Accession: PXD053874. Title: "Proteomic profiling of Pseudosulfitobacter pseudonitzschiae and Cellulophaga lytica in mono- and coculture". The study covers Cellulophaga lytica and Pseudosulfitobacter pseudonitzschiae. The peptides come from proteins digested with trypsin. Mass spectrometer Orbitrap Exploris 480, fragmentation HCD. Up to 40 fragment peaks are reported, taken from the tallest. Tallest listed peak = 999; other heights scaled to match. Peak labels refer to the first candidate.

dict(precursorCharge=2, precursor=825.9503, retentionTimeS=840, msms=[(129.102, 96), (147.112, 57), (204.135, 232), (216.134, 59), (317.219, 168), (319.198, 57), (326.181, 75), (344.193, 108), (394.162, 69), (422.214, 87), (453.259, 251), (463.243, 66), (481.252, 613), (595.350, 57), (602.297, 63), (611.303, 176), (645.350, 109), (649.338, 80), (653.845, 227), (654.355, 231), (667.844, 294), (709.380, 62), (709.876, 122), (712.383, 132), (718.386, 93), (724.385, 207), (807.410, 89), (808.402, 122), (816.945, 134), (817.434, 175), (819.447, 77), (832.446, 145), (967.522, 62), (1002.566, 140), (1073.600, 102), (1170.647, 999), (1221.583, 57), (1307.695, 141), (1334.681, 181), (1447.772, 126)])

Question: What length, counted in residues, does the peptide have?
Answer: Number of residues: 17.

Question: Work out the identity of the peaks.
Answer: 1170.647 is y13 | 481.252 is b4 | 667.844 is b14²⁺ | 453.259 is a4 | 204.135 is y2 | 654.355 is y14²⁺ | 724.385 is b15²⁺ | 1334.681 is b14 | 611.303 is b13²⁺ | 817.434 is parent-NH3²⁺ | 317.219 is y3 | 832.446 is y9 | 1307.695 is y14 | 1002.566 is y11 | 816.945 is parent-H2O²⁺ | 1447.772 is b15 | 709.876 is y15-NH3²⁺ | 645.350 is y14-H2O²⁺ | 344.193 is b3 | 1073.600 is y12 | 129.102 is y1-H2O | 718.386 is y15²⁺ | 649.338 is b6 | 819.447 is b8 | 326.181 is b3-H2O | 463.243 is b4-H2O | 602.297 is b13-H2O²⁺ | 709.380 is y15-H2O²⁺ | 216.134 is b2 | 147.112 is y1

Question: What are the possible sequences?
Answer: SKQHPAGLGNSSGLIGK - 0.99

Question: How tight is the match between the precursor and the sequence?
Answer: Compared with the calculated m/z (825.9497), the error amounts to +0.7 ppm.